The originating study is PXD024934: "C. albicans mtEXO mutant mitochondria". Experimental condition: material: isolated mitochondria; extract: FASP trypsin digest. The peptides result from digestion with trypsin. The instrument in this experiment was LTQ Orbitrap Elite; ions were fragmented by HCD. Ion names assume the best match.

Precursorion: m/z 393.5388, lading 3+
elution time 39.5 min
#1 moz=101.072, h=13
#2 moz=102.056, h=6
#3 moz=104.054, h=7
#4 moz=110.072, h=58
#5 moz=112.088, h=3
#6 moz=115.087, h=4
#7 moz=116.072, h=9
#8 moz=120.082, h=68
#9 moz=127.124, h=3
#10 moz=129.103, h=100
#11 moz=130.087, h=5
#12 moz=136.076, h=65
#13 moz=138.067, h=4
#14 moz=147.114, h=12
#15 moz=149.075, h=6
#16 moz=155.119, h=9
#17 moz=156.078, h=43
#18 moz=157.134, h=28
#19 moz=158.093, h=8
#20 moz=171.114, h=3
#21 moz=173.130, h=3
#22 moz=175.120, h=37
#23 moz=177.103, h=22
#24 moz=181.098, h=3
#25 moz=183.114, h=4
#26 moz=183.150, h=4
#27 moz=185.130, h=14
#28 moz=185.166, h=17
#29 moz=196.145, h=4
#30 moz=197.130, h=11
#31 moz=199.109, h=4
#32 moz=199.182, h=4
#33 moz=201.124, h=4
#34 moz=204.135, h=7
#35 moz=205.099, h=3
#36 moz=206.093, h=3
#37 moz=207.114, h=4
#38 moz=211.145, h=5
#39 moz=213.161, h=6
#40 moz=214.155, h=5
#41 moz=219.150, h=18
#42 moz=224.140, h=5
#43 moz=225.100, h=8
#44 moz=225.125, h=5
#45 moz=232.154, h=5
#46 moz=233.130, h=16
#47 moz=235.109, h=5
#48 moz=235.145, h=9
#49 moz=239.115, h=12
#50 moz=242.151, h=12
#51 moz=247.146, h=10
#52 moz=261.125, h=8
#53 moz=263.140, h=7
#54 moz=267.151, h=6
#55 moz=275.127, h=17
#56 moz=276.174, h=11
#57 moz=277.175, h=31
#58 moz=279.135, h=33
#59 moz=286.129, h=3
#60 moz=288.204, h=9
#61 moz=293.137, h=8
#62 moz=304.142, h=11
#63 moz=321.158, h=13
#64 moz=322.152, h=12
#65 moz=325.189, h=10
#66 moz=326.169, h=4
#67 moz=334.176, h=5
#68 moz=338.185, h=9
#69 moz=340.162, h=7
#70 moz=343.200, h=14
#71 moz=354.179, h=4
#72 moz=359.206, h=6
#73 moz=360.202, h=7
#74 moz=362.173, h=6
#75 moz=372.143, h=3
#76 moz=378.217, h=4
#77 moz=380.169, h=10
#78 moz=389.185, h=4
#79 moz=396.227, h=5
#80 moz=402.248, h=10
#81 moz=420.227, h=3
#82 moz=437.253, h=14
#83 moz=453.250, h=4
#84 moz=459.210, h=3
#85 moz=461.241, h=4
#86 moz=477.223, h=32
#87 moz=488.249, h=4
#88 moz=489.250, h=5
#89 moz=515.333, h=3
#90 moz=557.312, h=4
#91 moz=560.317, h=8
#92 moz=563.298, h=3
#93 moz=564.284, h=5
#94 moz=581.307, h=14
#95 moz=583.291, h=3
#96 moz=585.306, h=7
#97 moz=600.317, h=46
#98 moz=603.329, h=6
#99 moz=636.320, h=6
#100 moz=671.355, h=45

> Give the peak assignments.
156.078 → y1+
293.137 → y2+
380.169 → y3+
477.223 → y4+
239.115 → y4++
242.151 → b2+
343.200 → b3+
138.067 → y1-H2O+
275.127 → y2-H2O+
459.210 → y4-H2O+
224.140 → b2-H2O+
225.125 → b2-NH3+
325.189 → b3-H2O+
326.169 → b3-NH3+
585.306 → b5-H2O+
101.072 → a1+
214.155 → a2+
304.142 → internal PSH-H2O
322.152 → internal PSH
362.173 → internal TPY
461.241 → internal TPYV
110.072 → immonium H
136.076 → immonium Y

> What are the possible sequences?
QLTPYVPSHH
Confidence: 99%
Could also be: nothing close

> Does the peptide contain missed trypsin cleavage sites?
Missed sites: 0.